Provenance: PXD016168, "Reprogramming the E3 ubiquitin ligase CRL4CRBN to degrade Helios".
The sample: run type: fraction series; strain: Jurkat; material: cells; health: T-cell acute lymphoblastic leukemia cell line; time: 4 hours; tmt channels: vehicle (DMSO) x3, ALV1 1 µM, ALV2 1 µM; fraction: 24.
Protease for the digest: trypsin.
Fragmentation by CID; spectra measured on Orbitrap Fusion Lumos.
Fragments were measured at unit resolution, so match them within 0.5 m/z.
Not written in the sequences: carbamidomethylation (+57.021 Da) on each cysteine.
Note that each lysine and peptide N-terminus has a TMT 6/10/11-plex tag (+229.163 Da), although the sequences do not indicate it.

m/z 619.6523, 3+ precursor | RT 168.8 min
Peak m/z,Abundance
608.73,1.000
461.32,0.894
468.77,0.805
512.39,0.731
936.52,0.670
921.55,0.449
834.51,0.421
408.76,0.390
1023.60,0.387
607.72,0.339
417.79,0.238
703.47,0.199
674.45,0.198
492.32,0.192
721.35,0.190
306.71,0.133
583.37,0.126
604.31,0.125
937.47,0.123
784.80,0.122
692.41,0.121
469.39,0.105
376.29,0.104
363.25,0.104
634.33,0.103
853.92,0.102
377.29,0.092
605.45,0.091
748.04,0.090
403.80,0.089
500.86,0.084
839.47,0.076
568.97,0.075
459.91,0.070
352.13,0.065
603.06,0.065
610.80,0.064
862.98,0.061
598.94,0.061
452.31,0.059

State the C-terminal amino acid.
R, that is, arginine.

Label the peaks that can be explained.
y3 = 363.25 | b5 2+ = 417.79 | y8-H2O 2+ = 459.91 | b6 2+ = 461.32 | y8 2+ = 468.77 | y4 = 492.32 | b7-H2O 2+ = 500.86 | y9 2+ = 512.39 | y10 2+ = 568.97 | b8 2+ = 583.37 | b3 = 634.33 | b10-H2O 2+ or y6-H2O = 674.45 | y6 = 692.41 | b4-H2O = 703.47 | b4 = 721.35 | b11 2+ = 748.04 | b5 = 834.51 | y7 = 839.47 | b6 = 921.55 | y8 = 936.52 | y8 iso1 = 937.47 | y9 = 1023.60

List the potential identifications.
{"FPCSISPFSIESTR": 0.99}

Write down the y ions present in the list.
y3, y4, y6, y7, y8, y9 and y10.

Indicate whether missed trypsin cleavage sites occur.
None present.